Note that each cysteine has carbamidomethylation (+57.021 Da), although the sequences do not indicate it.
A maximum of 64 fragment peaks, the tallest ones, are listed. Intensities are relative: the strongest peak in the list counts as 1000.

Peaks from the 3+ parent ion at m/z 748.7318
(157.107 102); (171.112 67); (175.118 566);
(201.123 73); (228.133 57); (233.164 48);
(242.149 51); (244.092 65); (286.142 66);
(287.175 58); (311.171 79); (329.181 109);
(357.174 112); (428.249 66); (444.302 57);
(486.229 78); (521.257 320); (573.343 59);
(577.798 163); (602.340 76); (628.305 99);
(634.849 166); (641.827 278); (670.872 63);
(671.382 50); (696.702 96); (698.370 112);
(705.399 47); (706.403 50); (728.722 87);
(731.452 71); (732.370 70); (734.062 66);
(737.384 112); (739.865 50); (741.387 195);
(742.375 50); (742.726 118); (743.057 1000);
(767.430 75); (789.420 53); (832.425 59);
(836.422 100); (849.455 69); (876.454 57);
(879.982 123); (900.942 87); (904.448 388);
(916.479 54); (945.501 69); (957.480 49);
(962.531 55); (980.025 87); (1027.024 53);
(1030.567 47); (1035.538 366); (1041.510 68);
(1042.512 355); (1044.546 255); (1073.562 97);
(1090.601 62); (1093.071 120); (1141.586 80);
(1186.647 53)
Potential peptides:
1) REAEAAIYHLQLFEELRR (99%)
Modifications: none
Formula: C100H158N30O29
Precursor error: -3.4 ppm
Intensity explained: 70%
Backbone bonds with an ion: 14 of 17
Protein: Pyruvate kinase PKM (PKM, P14618)
Residues: 383-400
Protein's organism: Homo sapiens
Peak identities: 175.118 (y1), 444.302 (y3), 573.343 (y4), 287.175 (y4 2+), 849.455 (y6), 962.531 (y7), 1090.601 (y8), 602.340 (y9 2+), 670.872 (y10 2+), 879.982 (y14 2+), 980.025 (y16 2+), 1044.546 (y17 2+), 696.702 (y17 3+), 486.229 (b4), 628.305 (b6), 741.387 (b7), 904.448 (b8), 1041.510 (b9), 521.257 (b9 2+), 577.798 (b10 2+), 641.827 (b11 2+), 698.370 (b12 2+), 836.422 (b14 2+), 900.942 (b15 2+), 957.480 (b16 2+), 1035.538 (b17 2+), 157.107 (y1-H2O), 832.425 (y6-NH3), 945.501 (y7-NH3), 1073.562 (y8-NH3), 1186.647 (y9-NH3), 1027.024 (b17-NH3 2+), 876.454 (a8), 742.726 (prec-H2O 3+), 743.057 (prec-NH3 3+), 242.149 (internal LQ)

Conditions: Sample source (organism): Homo sapiens. Sample conditions: material: glioblastoma cell line cells. Fragmentation | HCD.